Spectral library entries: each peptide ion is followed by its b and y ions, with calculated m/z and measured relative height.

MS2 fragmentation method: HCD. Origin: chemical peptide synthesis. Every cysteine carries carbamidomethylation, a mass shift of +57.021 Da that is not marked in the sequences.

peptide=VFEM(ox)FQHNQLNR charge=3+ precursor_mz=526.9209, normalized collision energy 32
(175.119; 33) [y1]
(247.144; 44) [b2]
(289.162; 33) [y2]
(376.187; 8) [b3]
(391.207; 24) [y6^2]
(402.246; 42) [y3]
(528.770; 37) [y8^2]
(530.305; 23) [y4]
(602.288; 50) [y9^2]
(644.347; 71) [y5]
(666.809; 89) [y10^2]
(740.344; 98) [y11^2]
(781.406; 100) [y6]
(909.465; 35) [y7]
(1056.533; 32) [y8]

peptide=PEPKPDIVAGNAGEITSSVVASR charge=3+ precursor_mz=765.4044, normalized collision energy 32
(175.119; 15) [y1]
(227.103; 21) [b2]
(262.151; 8) [y2]
(333.188; 11) [y3]
(432.257; 14) [y4]
(452.250; 5) [b4]
(460.264; 5) [y9^2]
(531.325; 9) [y5]
(559.796; 6) [b11^2]
(595.314; 9) [b12^2]
(618.357; 21) [y6]
(664.330; 8) [b6]
(674.347; 6) [y14^2]
(688.346; 11) [b14^2]
(705.389; 48) [y7]
(777.414; 11) [b7]
(806.437; 100) [y8]
(876.483; 11) [b8]
(919.521; 50) [y9]
(947.520; 8) [b9]
(1004.541; 12) [b10]
(1048.563; 17) [y10]
(1105.585; 48) [y11]
(1118.584; 6) [b11]
(1176.622; 11) [y12]
(1189.621; 6) [b12]
(1246.643; 5) [b13]
(1375.685; 9) [b14]
(1418.723; 5) [y15]

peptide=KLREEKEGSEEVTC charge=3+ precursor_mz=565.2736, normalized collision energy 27
(179.048; 100) [y1]
(280.096; 55) [y2]
(593.807; 4) [b10^2]
(656.373; 2) [b5]
(658.328; 21) [b11^2]
(707.862; 95) [b12^2]
(758.386; 96) [b13^2]

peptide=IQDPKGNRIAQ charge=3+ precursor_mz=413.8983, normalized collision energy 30
(147.076; 18) [y1]
(218.114; 5) [y2]
(242.150; 10) [b2]
(357.177; 19) [b3]
(393.733; 17) [y7^2]
(442.259; 100) [y8^2]
(487.299; 1) [y4]
(499.773; 3) [y9^2]
(563.802; 8) [y10^2]
(601.342; 2) [y5]
(658.363; 49) [y6]
(786.458; 18) [y7]
(883.511; 11) [y8]

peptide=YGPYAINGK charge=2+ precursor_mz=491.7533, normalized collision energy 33
(147.113; 18) [y1]
(204.134; 23) [y2]
(216.134; 2) [y4^2]
(221.092; 17) [b2]
(318.145; 10) [b3]
(318.177; 56) [y3]
(381.711; 98) [y7^2]
(410.222; 6) [y8^2]
(431.261; 38) [y4]
(502.298; 96) [y5]
(665.362; 100) [y6]
(762.414; 31) [y7]
(819.436; 46) [y8]

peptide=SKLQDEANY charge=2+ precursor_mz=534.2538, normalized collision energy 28
(182.081; 100) [y1]
(216.134; 29) [b2]
(296.124; 32) [y2]
(329.218; 8) [b3]
(351.177; 5) [b6^2]
(367.161; 5) [y3]
(386.695; 4) [b7^2]
(443.717; 4) [b8^2]
(457.277; 23) [b4]
(572.304; 19) [b5]
(611.231; 5) [y5]
(701.346; 27) [b6]
(739.289; 2) [y6]
(772.384; 54) [b7]
(852.373; 10) [y7]
(886.427; 78) [b8]

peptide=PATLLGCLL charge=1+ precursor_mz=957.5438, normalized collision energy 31
(169.097; 14) [b2]
(245.186; 4) [y2]
(270.145; 73) [b3]
(383.229; 100) [b4]
(405.217; 6) [y3]
(462.238; 3) [y4]
(496.313; 41) [b5]
(553.334; 11) [b6]
(575.322; 12) [y5]
(688.406; 8) [y6]
(713.365; 25) [b7]
(789.454; 5) [y7]
(826.449; 19) [b8]

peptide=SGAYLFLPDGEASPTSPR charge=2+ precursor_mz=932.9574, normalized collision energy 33
(145.061; 1) [b2]
(216.098; 7) [b3]
(272.172; 3) [y2]
(359.204; 2) [y3]
(379.161; 10) [b4]
(492.245; 10) [b5]
(557.304; 6) [y5]
(613.804; 2) [y12^2]
(639.314; 10) [b6]
(644.336; 3) [y6]
(715.373; 7) [y7]
(752.398; 3) [b7]
(901.437; 22) [y9]
(1016.464; 4) [y10]
(1113.517; 100) [y11]
(1226.601; 23) [y12]
(1373.670; 16) [y13]
(1486.754; 3) [y14]